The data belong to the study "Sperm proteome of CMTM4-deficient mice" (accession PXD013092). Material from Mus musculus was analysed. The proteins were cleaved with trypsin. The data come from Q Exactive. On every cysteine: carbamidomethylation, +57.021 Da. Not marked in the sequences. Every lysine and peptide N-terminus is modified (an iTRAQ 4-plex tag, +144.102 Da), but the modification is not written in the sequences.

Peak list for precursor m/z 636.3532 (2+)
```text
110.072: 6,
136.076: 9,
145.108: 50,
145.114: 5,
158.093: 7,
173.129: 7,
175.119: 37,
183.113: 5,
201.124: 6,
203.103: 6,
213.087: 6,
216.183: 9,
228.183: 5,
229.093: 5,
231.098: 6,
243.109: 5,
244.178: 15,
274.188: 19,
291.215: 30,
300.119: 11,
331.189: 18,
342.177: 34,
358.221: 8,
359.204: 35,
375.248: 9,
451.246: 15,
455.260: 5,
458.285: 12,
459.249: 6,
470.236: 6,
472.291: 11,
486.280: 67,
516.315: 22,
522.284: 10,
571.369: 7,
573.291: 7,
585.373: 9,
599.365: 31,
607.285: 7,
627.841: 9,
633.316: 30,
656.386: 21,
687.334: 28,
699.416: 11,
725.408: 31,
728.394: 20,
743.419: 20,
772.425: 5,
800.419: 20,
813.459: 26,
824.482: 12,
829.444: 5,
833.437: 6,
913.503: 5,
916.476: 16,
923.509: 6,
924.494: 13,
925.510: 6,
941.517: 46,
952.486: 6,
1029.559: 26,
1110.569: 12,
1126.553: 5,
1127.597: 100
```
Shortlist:
- WQNNLLPSR (confidence 99%)
Formula: C54[13C]3H90N17[15N]O15
Monoisotopic mass: 1270.6904 Da
Precursor mass error: +1.1 ppm
Cleavages seen: 7 of 8
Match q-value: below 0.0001
From protein: Small ribosomal subunit protein uS8 (Rps15a, P62245)
Protein's organism: Mus musculus
Precursor neutral mass: 1270.692 Da
Order taken from the database: P7-S8
Identified fragments: 145.108 [whole tag]; 158.093 [y1-NH3]; 175.119 [y1]; 331.189 [b1]; 342.177 [y3-NH3]; 359.204 [y3]; 455.260 [y4-NH3]; 459.249 [b2]; 470.236 [int QNNL]; 472.291 [y4]; 573.291 [b3]; 585.373 [y5]; 627.841 [prec-NH3 2+]; 687.334 [b4]; 699.416 [y6]; 772.425 [a5]; 800.419 [b5]; 813.459 [y7]; 913.503 [b6]; 923.509 [y8-H2O]; 924.494 [y8-NH3]; 941.517 [y8]